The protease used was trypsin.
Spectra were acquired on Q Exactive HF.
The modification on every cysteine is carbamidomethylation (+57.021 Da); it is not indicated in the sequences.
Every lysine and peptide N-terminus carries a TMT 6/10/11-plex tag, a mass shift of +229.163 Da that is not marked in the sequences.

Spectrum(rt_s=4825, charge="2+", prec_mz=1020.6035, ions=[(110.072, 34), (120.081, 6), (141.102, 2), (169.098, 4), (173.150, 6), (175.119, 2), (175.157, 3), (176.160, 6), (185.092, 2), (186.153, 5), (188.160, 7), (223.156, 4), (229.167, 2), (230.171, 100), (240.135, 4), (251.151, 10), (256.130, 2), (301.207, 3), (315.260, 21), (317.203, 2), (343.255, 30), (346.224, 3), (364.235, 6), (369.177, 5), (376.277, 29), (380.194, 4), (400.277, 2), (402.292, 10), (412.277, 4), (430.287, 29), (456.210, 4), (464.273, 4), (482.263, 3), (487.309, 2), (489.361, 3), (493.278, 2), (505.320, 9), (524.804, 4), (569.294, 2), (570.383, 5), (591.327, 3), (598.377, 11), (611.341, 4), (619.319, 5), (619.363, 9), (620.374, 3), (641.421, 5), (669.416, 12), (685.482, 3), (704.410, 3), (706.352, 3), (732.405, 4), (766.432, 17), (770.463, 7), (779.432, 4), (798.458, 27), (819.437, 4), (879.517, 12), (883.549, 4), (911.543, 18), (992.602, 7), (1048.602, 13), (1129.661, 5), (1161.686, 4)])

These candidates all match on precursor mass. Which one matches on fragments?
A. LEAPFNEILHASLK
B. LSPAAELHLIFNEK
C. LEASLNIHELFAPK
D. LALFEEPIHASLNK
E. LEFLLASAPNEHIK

LSPAAELHLIFNEK, choice B.

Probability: 0.99
What each peak is: imm. H = 110.072, imm. F = 120.081, PA-CO internal = 141.102, PA internal = 169.098, SP internal = 185.092, LH-CO internal = 223.156, tag ion = 230.171, PAA internal = 240.135, LH internal = 251.151, SPA internal = 256.130, a1 = 315.260, b1 = 343.255, LHL internal = 364.235, PAAE internal = 369.177, y1 = 376.277, ELH internal = 380.194, a2 = 402.292, b2-H2O = 412.277, b2 = 430.287, PAAEL internal = 482.263, y2-H2O = 487.309, ELHL internal = 493.278, y2 = 505.320, b8++ = 524.804, a4 = 570.383, b4 = 598.377, PAAELH internal = 619.319, y3 = 619.363, a5 = 641.421, b5 = 669.416, y4 = 766.432, a6 = 770.463, b6 = 798.458, y5 = 879.517, a7 = 883.549, b7 = 911.543, y6 = 992.602, b8 = 1048.602, y7 = 1129.661, b9 = 1161.686